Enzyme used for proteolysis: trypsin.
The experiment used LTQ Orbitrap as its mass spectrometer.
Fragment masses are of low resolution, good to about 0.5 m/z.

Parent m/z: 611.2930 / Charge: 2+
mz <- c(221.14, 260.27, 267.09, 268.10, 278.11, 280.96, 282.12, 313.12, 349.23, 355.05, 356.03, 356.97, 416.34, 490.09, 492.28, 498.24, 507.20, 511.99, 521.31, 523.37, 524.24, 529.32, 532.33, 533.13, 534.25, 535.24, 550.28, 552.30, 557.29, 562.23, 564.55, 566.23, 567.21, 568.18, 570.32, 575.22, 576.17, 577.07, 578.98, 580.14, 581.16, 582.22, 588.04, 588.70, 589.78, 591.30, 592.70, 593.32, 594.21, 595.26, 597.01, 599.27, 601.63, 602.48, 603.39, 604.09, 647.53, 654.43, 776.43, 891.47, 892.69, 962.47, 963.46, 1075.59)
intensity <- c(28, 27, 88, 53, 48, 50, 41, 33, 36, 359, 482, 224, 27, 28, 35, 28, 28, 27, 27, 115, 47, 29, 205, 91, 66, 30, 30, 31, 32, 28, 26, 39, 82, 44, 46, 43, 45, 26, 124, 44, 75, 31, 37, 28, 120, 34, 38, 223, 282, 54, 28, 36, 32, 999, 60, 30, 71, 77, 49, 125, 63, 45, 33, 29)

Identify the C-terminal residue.
K = lysine.

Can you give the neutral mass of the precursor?
1220.571 Da, i.e. (m/z − 1.00728) × 2.

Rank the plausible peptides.
SATADEINAAMK
Est. probability: 99%
Could also be: n/a

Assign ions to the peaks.
602.48: parent-H2O^2+
532.33: y10^2+
891.47: y8
523.37: y10-H2O^2+
534.25: y5
776.43: y7
278.11: y2
962.47: y9
575.22: b6
349.23: y3
313.12: b4-H2O
963.46: y9 isotope
557.29: b6-H2O
535.24: y5 isotope
1075.59: b11

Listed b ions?
b6 and b11.

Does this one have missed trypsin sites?
Missed sites: 0.

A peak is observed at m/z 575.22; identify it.
The peak at m/z 575.22 comes from b6, that is, the first 6 residues (SATADE), charge 1+.